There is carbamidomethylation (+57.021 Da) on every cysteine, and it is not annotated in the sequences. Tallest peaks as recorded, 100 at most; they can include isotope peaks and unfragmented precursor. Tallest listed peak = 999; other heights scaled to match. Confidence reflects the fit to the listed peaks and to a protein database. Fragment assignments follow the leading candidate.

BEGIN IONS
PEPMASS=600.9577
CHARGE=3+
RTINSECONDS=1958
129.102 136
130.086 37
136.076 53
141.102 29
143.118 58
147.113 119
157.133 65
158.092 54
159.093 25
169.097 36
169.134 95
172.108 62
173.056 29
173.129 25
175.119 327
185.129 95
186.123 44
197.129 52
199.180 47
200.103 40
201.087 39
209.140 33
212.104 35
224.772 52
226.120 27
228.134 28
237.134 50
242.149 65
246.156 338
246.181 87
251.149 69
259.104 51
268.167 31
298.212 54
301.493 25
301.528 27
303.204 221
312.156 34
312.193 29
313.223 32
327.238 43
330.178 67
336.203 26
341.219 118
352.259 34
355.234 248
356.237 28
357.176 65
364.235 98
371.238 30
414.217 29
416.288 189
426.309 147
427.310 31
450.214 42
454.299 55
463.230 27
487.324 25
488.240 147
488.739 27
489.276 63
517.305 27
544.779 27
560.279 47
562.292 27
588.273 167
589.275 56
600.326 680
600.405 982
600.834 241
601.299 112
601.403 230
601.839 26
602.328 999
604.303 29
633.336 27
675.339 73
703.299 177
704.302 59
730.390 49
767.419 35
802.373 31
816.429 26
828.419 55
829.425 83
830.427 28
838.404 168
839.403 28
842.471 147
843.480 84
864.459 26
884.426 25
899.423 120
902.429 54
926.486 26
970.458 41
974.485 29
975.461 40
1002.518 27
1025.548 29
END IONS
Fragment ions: 175.119 y1+ +R, 588.273 y6+, 703.299 y7+ +D, 802.373 y8+ +V, 899.423 y9+ +P, 450.214 y9++, 970.458 y10+ +A, 173.056 b2+ +DG, 902.429 b9+, 158.092 y1-NH3+, 884.426 b9-H2O+, 589.275 y6+ isotope, 704.302 y7+ isotope
Peptide call: DGPPEVHVAPVDGGPSDR
Assignment confidence: 99%
Runners-up: nothing close
Modified residues: none
Elemental formula: C76H117N23O28
Calculated mass: 1799.8438 Da
Precursor mass error: +4.1 ppm
Intensity explained: 13%
Bonds covered: 7 of 17
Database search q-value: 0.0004
Order not shown by the fragments: D1-G2, P3-V8, G13-D17

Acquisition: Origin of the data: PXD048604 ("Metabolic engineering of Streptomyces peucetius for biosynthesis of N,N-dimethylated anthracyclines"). Species of origin: Streptomyces peucetius subsp. caesius. Protease: trypsin. Instrument: Q Exactive HF; fragmentation: HCD.